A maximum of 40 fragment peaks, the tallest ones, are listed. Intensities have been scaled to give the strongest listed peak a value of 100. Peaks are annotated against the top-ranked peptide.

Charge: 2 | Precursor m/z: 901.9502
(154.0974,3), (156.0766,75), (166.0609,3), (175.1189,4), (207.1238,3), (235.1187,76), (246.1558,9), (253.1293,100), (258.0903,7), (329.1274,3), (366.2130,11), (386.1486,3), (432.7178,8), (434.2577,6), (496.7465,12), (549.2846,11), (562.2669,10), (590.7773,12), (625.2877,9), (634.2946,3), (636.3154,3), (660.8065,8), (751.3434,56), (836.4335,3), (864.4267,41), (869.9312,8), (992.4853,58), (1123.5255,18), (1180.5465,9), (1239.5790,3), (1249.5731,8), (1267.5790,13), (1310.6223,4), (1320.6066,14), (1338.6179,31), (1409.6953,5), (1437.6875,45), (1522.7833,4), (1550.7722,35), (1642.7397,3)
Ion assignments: 156.0766 (y1); 253.1293 (y2); 366.2130 (y3); 434.2577 (b1); 549.2846 (b2); 636.3154 (b3); 751.3434 (b4); 864.4267 (b5); 992.4853 (b6); 1123.5255 (b7); 1180.5465 (b8); 1267.5790 (b9); 1338.6179 (b10); 1437.6875 (b11); 1550.7722 (b12); 235.1187 (y2-H2O); 1249.5731 (b9-H2O); 1320.6066 (b10-H2O); 836.4335 (a5); 1239.5790 (a9); 1310.6223 (a10); 1409.6953 (a11); 1522.7833 (a12)
Shortlist: {"(tmtpro)-EDSDIQMGSAVLPH": "99%"}
Mods: a TMTpro tag on the N-terminus | Elemental formula: C70[13C]7H124N18[15N]2O27S | Mass error: +1.0 ppm | Explained intensity: 85% | Bond coverage: 13 of 13 | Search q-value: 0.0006 | Protein match: Receptor-type tyrosine-protein phosphatase zeta (Ptprz1, B9EKR1) | Position in protein: 1517-1530 | Specificity: one end was not made by the enzyme

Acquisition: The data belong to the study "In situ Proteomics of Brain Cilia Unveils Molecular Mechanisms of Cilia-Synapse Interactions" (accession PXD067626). Source organism: Mus musculus. Enzyme used for proteolysis: trypsin. Fragmentation method: HCD.